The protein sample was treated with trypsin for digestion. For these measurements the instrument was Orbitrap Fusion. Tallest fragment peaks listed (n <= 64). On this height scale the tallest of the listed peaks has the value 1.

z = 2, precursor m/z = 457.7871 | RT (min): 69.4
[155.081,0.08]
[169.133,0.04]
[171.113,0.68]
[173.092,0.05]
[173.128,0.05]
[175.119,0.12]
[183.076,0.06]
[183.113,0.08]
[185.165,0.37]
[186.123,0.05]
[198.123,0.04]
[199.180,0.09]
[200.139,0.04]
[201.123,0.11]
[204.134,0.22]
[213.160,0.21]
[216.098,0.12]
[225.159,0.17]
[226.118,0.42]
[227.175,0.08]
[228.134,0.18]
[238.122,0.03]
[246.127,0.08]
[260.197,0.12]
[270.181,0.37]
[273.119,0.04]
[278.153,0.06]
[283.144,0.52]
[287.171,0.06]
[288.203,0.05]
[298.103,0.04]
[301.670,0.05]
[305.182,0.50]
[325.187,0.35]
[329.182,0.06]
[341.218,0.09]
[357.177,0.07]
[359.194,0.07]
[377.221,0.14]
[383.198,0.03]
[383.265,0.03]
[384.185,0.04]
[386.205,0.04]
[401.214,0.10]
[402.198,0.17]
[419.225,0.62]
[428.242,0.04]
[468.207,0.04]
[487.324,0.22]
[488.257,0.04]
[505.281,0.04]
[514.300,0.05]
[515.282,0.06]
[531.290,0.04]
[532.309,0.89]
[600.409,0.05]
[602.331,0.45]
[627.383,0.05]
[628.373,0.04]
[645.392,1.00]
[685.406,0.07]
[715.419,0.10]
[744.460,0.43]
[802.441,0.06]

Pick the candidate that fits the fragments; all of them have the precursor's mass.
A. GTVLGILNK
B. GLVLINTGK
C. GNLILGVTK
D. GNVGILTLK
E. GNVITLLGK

Select B (GLVLINTGK). A count of matched b and y ions gives 1 for A, 9 for B, 0 for C, 1 for D and 1 for E.

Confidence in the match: 99%
Labelled peaks: y2+ 204.134, y3+ 305.182, y4+ 419.225, y5+ 532.309, y6+ 645.392, y7+ 744.460, b2+ 171.113, b3+ 270.181, b4+ 383.265, y2-H2O+ 186.123, y3-H2O+ 287.171, y4-H2O+ 401.214, y4-NH3+ 402.198, y5-H2O+ 514.300, y5-NH3+ 515.282, y6-H2O+ 627.383, int. LV-CO 185.165, int. LI-CO 199.180, int. IN-CO 200.139, int. LV 213.160, int. NT 216.098, int. LI 227.175, int. IN 228.134, int. NTG 273.119, int. INT 329.182, int. LIN 341.218, int. INTG 386.205